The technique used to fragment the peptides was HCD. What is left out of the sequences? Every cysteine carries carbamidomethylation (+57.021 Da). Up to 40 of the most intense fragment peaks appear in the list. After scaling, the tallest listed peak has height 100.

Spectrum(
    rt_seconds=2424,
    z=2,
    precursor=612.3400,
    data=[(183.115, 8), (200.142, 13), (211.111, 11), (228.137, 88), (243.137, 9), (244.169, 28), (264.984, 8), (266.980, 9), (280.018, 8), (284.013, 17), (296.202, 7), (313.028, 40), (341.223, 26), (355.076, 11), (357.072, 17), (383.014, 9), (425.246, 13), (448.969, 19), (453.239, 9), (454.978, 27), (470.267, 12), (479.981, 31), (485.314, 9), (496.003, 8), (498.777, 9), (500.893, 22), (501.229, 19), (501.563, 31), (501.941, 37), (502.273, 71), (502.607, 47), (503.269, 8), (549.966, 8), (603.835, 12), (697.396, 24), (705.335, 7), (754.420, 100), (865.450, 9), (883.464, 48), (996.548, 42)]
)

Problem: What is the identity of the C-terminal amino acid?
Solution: Lysine, written K.

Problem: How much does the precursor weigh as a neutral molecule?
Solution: 1222.665 Da, found by subtracting 1.00728 from the m/z and multiplying the difference by 2.

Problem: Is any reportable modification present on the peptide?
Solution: No reportable modification.

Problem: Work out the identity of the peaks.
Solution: 200.142 = a2, 211.111 = b2-NH3, 228.137 = b2, 243.137 = internal LE, 244.169 = y2, 341.223 = b3, 453.239 = b4-NH3, 470.267 = b4, 485.314 = y4, 498.777 = y9++, 603.835 = p-NH3++, 697.396 = y6, 754.420 = y7, 865.450 = y8-H2O, 883.464 = y8, 996.548 = y9

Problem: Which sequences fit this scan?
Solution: LNLEGPDLQPK 99%

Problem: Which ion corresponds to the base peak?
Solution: That peak, m/z 754.420, is y7: the last 7 residues (GPDLQPK), charge 1+.